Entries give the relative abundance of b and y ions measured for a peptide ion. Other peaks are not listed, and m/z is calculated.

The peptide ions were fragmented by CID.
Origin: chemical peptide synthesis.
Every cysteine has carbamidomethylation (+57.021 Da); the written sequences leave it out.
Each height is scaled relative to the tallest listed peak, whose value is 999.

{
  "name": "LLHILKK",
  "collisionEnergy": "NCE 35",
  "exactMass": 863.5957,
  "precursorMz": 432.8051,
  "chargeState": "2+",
  "peaks": [[319.721, 999, "y5^2"], [638.435, 714, "y5"], [364.234, 423, "b3"], [590.402, 351, "b5"], [501.376, 315, "y4"], [376.263, 232, "y6^2"], [477.318, 216, "b4"], [718.497, 182, "b6"], [388.292, 147, "y3"], [147.113, 146, "y1"], [227.175, 113, "b2"], [251.192, 110, "y4^2"], [275.208, 50, "y2"], [751.519, 43, "y6"], [359.752, 31, "b6^2"], [239.163, 2, "b4^2"], [295.705, 1, "b5^2"]]
}

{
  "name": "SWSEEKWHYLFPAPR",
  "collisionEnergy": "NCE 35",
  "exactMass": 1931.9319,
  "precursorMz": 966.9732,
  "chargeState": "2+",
  "peaks": [[1000.536, 999, "y8"], [1186.616, 953, "y9"], [863.477, 680, "y7"], [587.330, 588, "y5"], [440.262, 434, "y4"], [700.414, 373, "y6"], [1346.616, 358, "b10"], [1493.685, 346, "b11"], [830.418, 336, "y13^2"], [933.410, 320, "b7"], [1070.469, 245, "b8"], [1314.711, 238, "y10"], [1233.532, 150, "b9"], [722.380, 136, "y11^2"], [657.859, 111, "y10^2"], [923.457, 91, "y14^2"], [1443.753, 71, "y11"], [619.236, 69, "b5"], [747.331, 68, "b6"], [747.346, 68, "b11^2"], [1661.775, 63, "b13"], [831.391, 59, "b13^2"], [786.902, 58, "y12^2"], [1659.828, 38, "y13"], [343.209, 32, "y3"], [490.193, 21, "b4"], [1572.796, 18, "y12"], [361.151, 17, "b3"], [1590.738, 16, "b12"], [272.172, 10, "y2"], [274.119, 10, "b2"], [673.812, 10, "b10^2"], [1758.828, 9, "b14"], [500.772, 7, "y8^2"], [432.242, 5, "y7^2"], [617.270, 4, "b9^2"], [795.872, 3, "b12^2"], [467.209, 2, "b7^2"]]
}

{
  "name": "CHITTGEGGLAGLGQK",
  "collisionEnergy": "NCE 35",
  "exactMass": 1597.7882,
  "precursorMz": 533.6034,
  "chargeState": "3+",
  "peaks": [[513.737, 999, "b10^2"], [549.256, 911, "b11^2"], [502.298, 761, "y5"], [573.336, 576, "y6"], [726.849, 346, "b15^2"], [634.309, 310, "b13^2"], [400.735, 176, "y9^2"], [332.193, 174, "y3"], [577.767, 164, "b12^2"], [913.383, 145, "b9"], [662.819, 124, "b14^2"], [457.195, 116, "b9^2"], [445.277, 96, "y4"], [799.340, 95, "b7"], [686.420, 76, "y7"], [428.685, 62, "b8^2"], [512.229, 58, "b4"], [343.713, 57, "y7^2"], [800.462, 50, "y9"], [372.224, 47, "y8^2"], [743.441, 45, "y8"], [856.362, 41, "b8"], [493.767, 24, "y11^2"], [719.886, 24, "y15^2"], [287.171, 23, "y6^2"], [275.171, 18, "y2"], [1026.467, 18, "b10"], [465.256, 17, "y10^2"], [613.276, 15, "b5"], [411.181, 15, "b3"], [670.298, 12, "b6"], [594.815, 10, "y13^2"], [651.357, 8, "y14^2"], [298.097, 6, "b2"], [544.291, 4, "y12^2"], [223.142, 4, "y4^2"], [335.652, 4, "b6^2"], [307.142, 3, "b5^2"], [1154.526, 2, "b12"], [1097.504, 2, "b11"], [206.094, 1, "b3^2"], [1188.622, 1, "y13"]]
}

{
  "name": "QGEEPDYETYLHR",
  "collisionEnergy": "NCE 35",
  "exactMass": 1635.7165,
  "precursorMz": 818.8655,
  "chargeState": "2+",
  "peaks": [[1193.559, 999, "y9"], [597.283, 931, "y9^2"], [981.479, 596, "y7"], [588.325, 459, "y4"], [689.373, 458, "y5"], [656.252, 324, "b6"], [444.173, 311, "b4"], [726.326, 237, "y11^2"], [312.178, 203, "y2"], [425.262, 194, "y3"], [1322.601, 167, "y10"], [541.225, 140, "b5"], [491.243, 98, "y7^2"], [1049.406, 89, "b9"], [1462.612, 65, "b12"], [1096.506, 62, "y8"], [1325.553, 61, "b11"], [948.358, 56, "b8"], [315.130, 55, "b3"], [1212.469, 54, "b10"], [661.804, 50, "y10^2"], [548.757, 29, "y8^2"], [818.416, 22, "y6"], [1451.644, 20, "y11"], [1508.665, 5, "y12"]]
}

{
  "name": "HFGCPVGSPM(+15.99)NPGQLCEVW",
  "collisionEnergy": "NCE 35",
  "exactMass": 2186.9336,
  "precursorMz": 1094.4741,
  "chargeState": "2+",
  "peaks": [[992.429, 999, "b18^2"], [988.456, 286, "y8"], [1200.492, 284, "b11"], [942.895, 204, "b17^2"], [842.361, 198, "b8"], [1346.587, 165, "y11"], [698.308, 149, "b6"], [1490.640, 137, "y13"], [1595.709, 102, "b15"], [1482.625, 93, "b14"], [878.374, 57, "b16^2"], [502.187, 41, "b4"], [1686.761, 40, "y15"], [1433.619, 38, "y12"], [755.329, 33, "b7"], [593.239, 31, "y4"], [1086.450, 31, "b10"], [1755.740, 31, "b16"], [834.381, 30, "y6"], [706.323, 23, "y5"], [1354.567, 22, "b13"], [939.414, 12, "b9"], [1297.545, 11, "b12"], [1102.499, 9, "y9"], [1249.534, 8, "y10"], [1884.783, 8, "b17"], [1846.792, 7, "y16"], [891.403, 6, "y7"], [1903.814, 5, "y17"], [741.816, 5, "b14^2"], [433.208, 4, "y3"], [599.240, 3, "b5"], [1589.709, 3, "y14"], [649.276, 1, "b12^2"], [600.750, 1, "b11^2"], [342.156, 1, "b3"]]
}

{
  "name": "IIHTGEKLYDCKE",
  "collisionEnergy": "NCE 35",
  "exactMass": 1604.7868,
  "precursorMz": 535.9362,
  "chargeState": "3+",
  "peaks": [[690.317, 999, "y11^2"], [436.186, 297, "y3"], [621.787, 259, "y10^2"], [585.811, 225, "b10^2"], [714.276, 160, "y5"], [571.263, 157, "y9^2"], [729.874, 117, "b12^2"], [364.234, 115, "b3"], [465.282, 84, "b4"], [746.859, 82, "y12^2"], [227.175, 77, "b2"], [551.213, 74, "y4"], [414.184, 68, "y6^2"], [446.766, 67, "b8^2"], [779.441, 63, "b7"], [827.360, 53, "y6"], [651.346, 43, "b6"], [478.231, 34, "y7^2"], [665.827, 30, "b11^2"], [357.642, 21, "y5^2"], [390.224, 21, "b7^2"], [276.110, 20, "y4^2"], [276.155, 20, "y2"], [528.298, 19, "b9^2"], [1141.519, 12, "y9"], [892.525, 9, "b8"], [542.753, 7, "y8^2"], [955.455, 7, "y7"], [1242.567, 4, "y10"], [1170.615, 3, "b10"], [1055.588, 2, "b9"], [233.145, 2, "b4^2"], [1330.646, 2, "b11"], [326.177, 2, "b6^2"], [1084.498, 1, "y8"], [148.060, 1, "y1"]]
}

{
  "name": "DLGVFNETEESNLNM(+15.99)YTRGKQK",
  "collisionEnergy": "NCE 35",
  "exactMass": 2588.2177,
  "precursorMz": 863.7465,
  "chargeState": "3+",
  "peaks": [[1103.016, 999, "y18^2"], [1029.481, 280, "y17^2"], [1181.061, 268, "y20^2"], [907.939, 149, "y15^2"], [972.460, 94, "y16^2"], [1152.550, 48, "y19^2"], [286.140, 43, "b3"], [792.894, 41, "y13^2"], [385.208, 40, "b4"], [728.372, 33, "y12^2"], [532.277, 18, "b5"], [775.362, 16, "b7"], [684.856, 15, "y11^2"], [876.410, 13, "b8"], [571.293, 11, "y9^2"], [627.835, 9, "y10^2"], [646.320, 6, "b6"], [1005.452, 6, "b9"], [1221.527, 6, "b11"], [1222.063, 6, "b21^2"], [514.271, 5, "y8^2"], [460.288, 4, "y4"], [1141.578, 4, "y9"], [616.389, 4, "y5"], [1134.495, 4, "b10"], [880.500, 3, "y7"], [1065.476, 2, "b18^2"], [1158.034, 2, "b20^2"], [359.222, 2, "y6^2"], [308.698, 2, "y5^2"], [1368.705, 2, "y11"], [717.437, 1, "y6"], [440.754, 1, "y7^2"], [857.415, 1, "y14^2"], [1455.737, 1, "y12"], [1448.654, 1, "b13"], [275.171, 1, "y2"], [1027.535, 1, "y8"], [1237.603, 1, "y21^2"], [1709.732, 1, "b15"], [1584.780, 1, "y13"], [1562.697, 1, "b14"], [1335.570, 1, "b12"], [1872.796, 1, "b16"], [1973.843, 1, "b17"]]
}

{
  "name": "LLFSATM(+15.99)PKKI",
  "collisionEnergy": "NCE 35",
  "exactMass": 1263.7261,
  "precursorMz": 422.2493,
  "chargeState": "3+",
  "peaks": [[519.786, 999, "y9^2"], [227.175, 150, "b2"], [576.328, 85, "y10^2"], [446.252, 75, "y8^2"], [567.323, 47, "b10^2"], [402.736, 22, "y7^2"], [374.244, 14, "b3"], [367.217, 12, "y6^2"], [461.276, 3, "b4"], [316.694, 3, "y5^2"], [260.197, 3, "y2"], [132.102, 2, "y1"], [388.292, 2, "y3"], [532.313, 1, "b5"], [485.345, 1, "y4"], [780.396, 1, "b7"], [632.380, 1, "y5"], [243.176, 1, "y4^2"], [633.361, 1, "b6"], [503.276, 1, "b9^2"], [891.497, 1, "y8"], [804.465, 1, "y7"], [733.428, 1, "y6"]]
}

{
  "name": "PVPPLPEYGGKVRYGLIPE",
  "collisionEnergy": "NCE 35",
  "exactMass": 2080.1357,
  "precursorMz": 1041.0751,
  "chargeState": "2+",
  "peaks": [[943.015, 999, "y17^2"], [919.022, 103, "b17^2"], [1577.832, 30, "y14"], [1351.737, 7, "y12"], [1787.969, 7, "y16"], [992.549, 6, "y18^2"], [1188.674, 6, "y11"], [894.488, 6, "y16^2"], [862.480, 5, "b16^2"], [845.962, 5, "y15^2"], [847.467, 5, "y7"], [789.420, 5, "y14^2"], [1837.037, 5, "b17"], [504.318, 5, "b5"], [946.536, 4, "y8"], [893.477, 4, "b8"], [1885.022, 4, "y17"], [967.549, 3, "b18^2"], [1234.683, 2, "b12"], [1131.652, 2, "y10"], [730.413, 2, "b7"], [950.498, 2, "b9"], [1390.784, 2, "b13"], [1690.916, 1, "y15"], [1723.953, 1, "b16"], [1135.615, 1, "b11"], [1480.779, 1, "y13"], [1074.631, 1, "y9"], [1007.520, 1, "b10"], [1553.848, 1, "b14"], [805.938, 1, "b15^2"], [358.197, 1, "y3"], [691.366, 1, "y6"], [601.371, 1, "b6"], [391.234, 1, "b4"], [568.311, 1, "b11^2"], [1610.869, 1, "b15"], [777.427, 1, "b14^2"], [740.893, 1, "y13^2"], [566.330, 1, "y10^2"], [617.845, 1, "b12^2"], [695.896, 1, "b13^2"], [676.372, 1, "y12^2"], [471.281, 1, "y4"], [528.303, 1, "y5"], [294.181, 1, "b3"]]
}

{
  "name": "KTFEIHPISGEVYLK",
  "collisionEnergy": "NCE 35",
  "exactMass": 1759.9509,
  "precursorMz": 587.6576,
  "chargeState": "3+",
  "peaks": [[816.935, 999, "y14^2"], [503.284, 426, "y9^2"], [795.425, 371, "y7"], [756.404, 333, "b6"], [1005.562, 257, "y9"], [628.356, 231, "y11^2"], [807.930, 175, "b14^2"], [483.774, 94, "b8^2"], [620.322, 58, "b11^2"], [378.706, 58, "b6^2"], [669.856, 57, "b12^2"], [506.261, 53, "b4"], [522.329, 53, "y4"], [708.393, 46, "y6"], [908.509, 43, "y8"], [619.345, 39, "b5"], [571.814, 35, "y10^2"], [527.290, 34, "b9^2"], [692.877, 27, "y12^2"], [1142.620, 23, "y10"], [260.197, 19, "y2"], [423.260, 17, "y3"], [427.232, 16, "b7^2"], [212.134, 16, "y3^2"], [555.801, 13, "b10^2"], [230.150, 10, "b2"], [651.371, 9, "y5"], [377.218, 3, "b3"], [1255.704, 2, "y11"], [966.541, 2, "b8"], [1384.747, 2, "y12"], [853.457, 2, "b7"], [1338.705, 2, "b12"], [454.758, 2, "y8^2"], [1501.769, 2, "b13"], [1110.594, 1, "b10"], [310.176, 1, "b5^2"], [1239.637, 1, "b11"], [253.634, 1, "b4^2"], [398.216, 1, "y7^2"], [326.189, 1, "y5^2"], [1053.573, 1, "b9"]]
}

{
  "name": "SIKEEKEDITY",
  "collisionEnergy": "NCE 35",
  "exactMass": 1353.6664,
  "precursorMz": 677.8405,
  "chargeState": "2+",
  "peaks": [[587.304, 999, "b5"], [577.782, 917, "y9^2"], [1072.552, 675, "b9"], [1026.463, 376, "y8"], [283.129, 359, "y2"], [897.420, 195, "y7"], [959.468, 154, "b8"], [458.261, 149, "b4"], [1154.558, 146, "y9"], [768.377, 122, "y6"], [536.780, 109, "b9^2"], [715.398, 97, "b6"], [844.441, 70, "b7"], [1173.600, 68, "b10"], [480.238, 56, "b8^2"], [634.324, 40, "y10^2"], [513.735, 36, "y8^2"], [201.123, 36, "b2"], [329.218, 34, "b3"], [396.213, 27, "y3"], [640.282, 22, "y5"], [358.203, 12, "b6^2"], [511.240, 11, "y4"], [294.155, 1, "b5^2"]]
}